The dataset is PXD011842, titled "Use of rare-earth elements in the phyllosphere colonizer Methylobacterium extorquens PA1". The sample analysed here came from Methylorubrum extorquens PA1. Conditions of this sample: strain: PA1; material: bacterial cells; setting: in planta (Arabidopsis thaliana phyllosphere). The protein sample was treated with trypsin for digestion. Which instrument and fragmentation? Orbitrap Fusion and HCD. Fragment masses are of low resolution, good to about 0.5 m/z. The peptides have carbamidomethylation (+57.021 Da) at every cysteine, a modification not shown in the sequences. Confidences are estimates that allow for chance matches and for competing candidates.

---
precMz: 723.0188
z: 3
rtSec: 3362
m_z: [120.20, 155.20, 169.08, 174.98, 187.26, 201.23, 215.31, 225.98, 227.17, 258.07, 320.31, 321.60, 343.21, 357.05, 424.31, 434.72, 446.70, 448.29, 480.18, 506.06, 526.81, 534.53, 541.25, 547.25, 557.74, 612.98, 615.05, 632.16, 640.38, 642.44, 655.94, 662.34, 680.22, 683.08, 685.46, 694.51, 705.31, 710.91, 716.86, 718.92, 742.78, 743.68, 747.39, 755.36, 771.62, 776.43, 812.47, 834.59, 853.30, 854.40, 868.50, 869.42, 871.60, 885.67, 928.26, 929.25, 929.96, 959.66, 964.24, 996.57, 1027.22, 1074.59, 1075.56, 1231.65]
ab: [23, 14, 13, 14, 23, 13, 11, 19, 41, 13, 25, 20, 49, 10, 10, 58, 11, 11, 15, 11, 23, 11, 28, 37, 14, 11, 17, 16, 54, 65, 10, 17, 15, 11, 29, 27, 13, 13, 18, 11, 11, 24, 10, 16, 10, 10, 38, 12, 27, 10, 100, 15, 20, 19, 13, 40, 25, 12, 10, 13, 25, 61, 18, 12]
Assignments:
343.21  y(3) +PAR
642.44  y(6) +PSD
868.50  y(8) +PE
434.72  y(8)++
996.57  y(10) +GA
547.25  y(11)++ +P
541.25  b(5)
640.38  b(6) +V
812.47  b(8) +DG
959.66  b(9) +F
1074.59  b(10) +D
615.05  b(12)++ +PG
424.31  b(4)-H2O
755.36  b(7) or y(15)-H2O++
120.20  immonium F
869.42  y(8) M+1
1075.56  b(10) M+1
Potential peptides:
  RVDAVVDGFDPGAPEPSDPAR	99%
PTMs: none | Molecular formula: C93H143N27O33 | Calculated mass: 2166.0342 Da | Precursor mass error: +0.2 ppm | Bonds covered: 10 of 20 | Residues the ladder does not order: R1-V5, D7-G8, P14-E15, P16-D18, P19-R21